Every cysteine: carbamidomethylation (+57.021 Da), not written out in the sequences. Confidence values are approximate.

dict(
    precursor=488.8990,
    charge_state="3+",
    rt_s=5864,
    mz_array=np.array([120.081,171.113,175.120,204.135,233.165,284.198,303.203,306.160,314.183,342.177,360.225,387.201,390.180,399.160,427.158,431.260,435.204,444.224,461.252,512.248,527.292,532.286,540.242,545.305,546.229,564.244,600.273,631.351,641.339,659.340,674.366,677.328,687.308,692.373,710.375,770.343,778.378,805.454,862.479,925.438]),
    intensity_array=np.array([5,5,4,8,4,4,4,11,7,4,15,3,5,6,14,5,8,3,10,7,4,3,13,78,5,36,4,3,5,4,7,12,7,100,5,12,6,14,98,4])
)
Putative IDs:
1. SSDHIFTIEEMR (very high)
Mods: none | Chemical formula: C62H97N17O22S | Mass error: +2.5 ppm | Explained intensity: 27% | Bonds covered: 8 of 11 | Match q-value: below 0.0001 | Protein: Putative transmembrane protein (BN1205_097110, B6K8Z6) | Taxon: Toxoplasma gondii | Precursor neutral mass: 1463.675 Da
Labelled peaks:
  120.08 immonium F
  175.12 y1
  306.16 y2
  399.16 a4
  427.16 b4
  435.20 y3
  512.25 a5
  540.24 b5
  546.23 y4-H2O
  564.24 y4
  677.33 y5
  687.31 b6
  770.34 b7-H2O
  778.38 y6
  925.44 y7

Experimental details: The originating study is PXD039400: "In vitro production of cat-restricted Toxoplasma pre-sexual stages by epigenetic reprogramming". The study's record names Homo sapiens and Toxoplasma gondii RH. Infected human fibroblasts were lysed in cell lysis buffer. Proteins were stacked on a NuPAGE gel and digested in-gel with trypsin. NanoLC-MS/MS used a 200 cm µPAC column, a 360-min gradient and a Q Exactive HF. Conditions of this sample: strain: RH AP2XII-1 mAID / AP2XI-2 mAID; material: infected human foreskin fibroblast cells; genotype: AP2XII-1 and AP2XI-2 conditional double knockdown (auxin-inducible degron); treatment: indole-3-acetic acid (AP2 depletion); time: 48 h; medium: DMEM with 10% fetal bovine serum. Proteolysis was carried out with trypsin. Mass spectrometer: Q Exactive HF.